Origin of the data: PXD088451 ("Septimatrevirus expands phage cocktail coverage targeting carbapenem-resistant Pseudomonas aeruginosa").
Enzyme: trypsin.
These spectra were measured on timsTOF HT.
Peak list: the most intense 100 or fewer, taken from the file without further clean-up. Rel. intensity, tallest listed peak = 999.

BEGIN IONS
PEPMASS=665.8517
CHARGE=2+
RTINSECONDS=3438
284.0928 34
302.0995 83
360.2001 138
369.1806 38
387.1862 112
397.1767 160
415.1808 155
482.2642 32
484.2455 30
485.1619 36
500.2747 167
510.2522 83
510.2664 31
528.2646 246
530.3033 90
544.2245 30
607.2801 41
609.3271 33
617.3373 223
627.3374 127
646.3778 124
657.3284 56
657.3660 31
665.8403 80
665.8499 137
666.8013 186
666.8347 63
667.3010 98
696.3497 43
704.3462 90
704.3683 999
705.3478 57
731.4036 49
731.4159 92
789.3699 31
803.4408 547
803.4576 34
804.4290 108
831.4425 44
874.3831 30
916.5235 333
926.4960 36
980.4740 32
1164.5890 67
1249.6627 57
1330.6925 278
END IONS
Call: EGDLLVSSGLGQR - very high, 99%
Formula: C55H95N17O21 | Monoisotopic mass: 1329.6888 Da | Precursor mass error: +0.0 ppm | Bond coverage: 7 of 12 | Measured neutral mass: 1329.689 Da | Stretches of unproven order: E1-D3, G9-L10, G11-R13
Peak labels:
| m/z | ion |
|---|---|
| 284.0928 | b3-H2O |
| 302.0995 | b3 |
| 360.2001 | y3 |
| 387.1862 | a4 |
| 397.1767 | b4-H2O |
| 415.1808 | b4 |
| 500.2747 | a5 |
| 510.2522 | b5-H2O |
| 528.2646 | b5 |
| 530.3033 | y5 |
| 609.3271 | b6-H2O |
| 617.3373 | y6 |
| 627.3374 | b6 |
| 665.8499 | parent(2+) |
| 696.3497 | b7-H2O |
| 704.3683 | y7 |
| 803.4408 | y8 |
| 916.5235 | y9 |
| 1330.6925 | parent |